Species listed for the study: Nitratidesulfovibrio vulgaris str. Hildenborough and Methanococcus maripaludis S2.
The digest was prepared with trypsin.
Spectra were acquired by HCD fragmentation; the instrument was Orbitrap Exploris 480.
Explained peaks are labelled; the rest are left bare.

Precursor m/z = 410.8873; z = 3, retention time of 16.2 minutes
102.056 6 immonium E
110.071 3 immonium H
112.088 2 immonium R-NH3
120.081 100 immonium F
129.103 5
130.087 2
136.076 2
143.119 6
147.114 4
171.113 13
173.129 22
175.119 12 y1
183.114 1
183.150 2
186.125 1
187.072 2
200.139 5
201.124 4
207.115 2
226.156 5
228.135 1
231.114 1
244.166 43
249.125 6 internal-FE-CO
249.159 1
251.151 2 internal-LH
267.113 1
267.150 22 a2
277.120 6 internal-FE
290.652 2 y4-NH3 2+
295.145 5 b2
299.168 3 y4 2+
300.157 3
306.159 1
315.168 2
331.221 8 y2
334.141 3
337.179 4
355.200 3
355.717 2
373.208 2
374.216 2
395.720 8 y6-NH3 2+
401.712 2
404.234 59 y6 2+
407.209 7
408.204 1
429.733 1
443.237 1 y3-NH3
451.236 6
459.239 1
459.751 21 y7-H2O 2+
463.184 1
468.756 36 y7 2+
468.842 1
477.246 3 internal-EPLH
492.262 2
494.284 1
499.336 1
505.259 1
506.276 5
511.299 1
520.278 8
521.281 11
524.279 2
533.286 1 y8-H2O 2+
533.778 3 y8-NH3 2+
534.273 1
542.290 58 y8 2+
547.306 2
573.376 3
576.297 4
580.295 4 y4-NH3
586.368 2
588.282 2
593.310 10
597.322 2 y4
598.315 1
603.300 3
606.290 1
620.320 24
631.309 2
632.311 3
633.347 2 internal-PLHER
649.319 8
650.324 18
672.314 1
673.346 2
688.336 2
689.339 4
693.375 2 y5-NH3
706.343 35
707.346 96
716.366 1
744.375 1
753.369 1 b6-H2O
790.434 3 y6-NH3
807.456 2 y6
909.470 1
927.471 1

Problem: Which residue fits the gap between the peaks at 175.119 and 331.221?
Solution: Taking the difference yields 156.102, in agreement with arginine (R), residue mass 156.101.

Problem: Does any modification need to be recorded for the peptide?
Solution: No, there is none to report.

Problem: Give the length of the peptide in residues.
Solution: 9 residues long.

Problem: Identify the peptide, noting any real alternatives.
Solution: FFEPLHERR
Estimated confidence: almost certain
Probably mixed in: LGEFEPK/2 at m/z 410.22, with 147.114 (y1), 171.113 (b2), 244.166 (y2), 300.157 (b3), 373.208 (y3), 520.278 (y4), 649.319 (y5), 706.343 (y6)